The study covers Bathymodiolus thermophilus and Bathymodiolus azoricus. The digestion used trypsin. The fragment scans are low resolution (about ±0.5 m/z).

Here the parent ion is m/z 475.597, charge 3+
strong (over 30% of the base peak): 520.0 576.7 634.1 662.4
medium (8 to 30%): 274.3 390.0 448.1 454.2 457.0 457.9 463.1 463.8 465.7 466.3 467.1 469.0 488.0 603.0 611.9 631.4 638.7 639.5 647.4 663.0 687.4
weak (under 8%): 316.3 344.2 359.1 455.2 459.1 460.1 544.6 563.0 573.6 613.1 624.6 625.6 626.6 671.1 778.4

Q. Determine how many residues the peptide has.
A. It has 13 residues.

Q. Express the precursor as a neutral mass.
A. It comes to 1423.769 Da, via (m/z − 1.00728) × 3.

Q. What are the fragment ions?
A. 631.4 is y6, 316.3 is y6(2+), 778.4 is y7, 390.0 is y7(2+), 520.0 is y9(2+), 576.7 is y10(2+), 634.1 is y11(2+), 662.4 is y12(2+), 274.3 is b3, 647.4 is b6

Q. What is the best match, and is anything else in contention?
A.
- TGDIIFFGADKIK (confident, 99%)

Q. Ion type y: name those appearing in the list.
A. y6, y7, y9, y10, y11 and y12.

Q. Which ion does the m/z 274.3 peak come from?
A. The m/z 274.3 peak is b3, meaning the first 3 residues (TGD), charge 1+.

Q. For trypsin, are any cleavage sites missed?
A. 1 (after K11).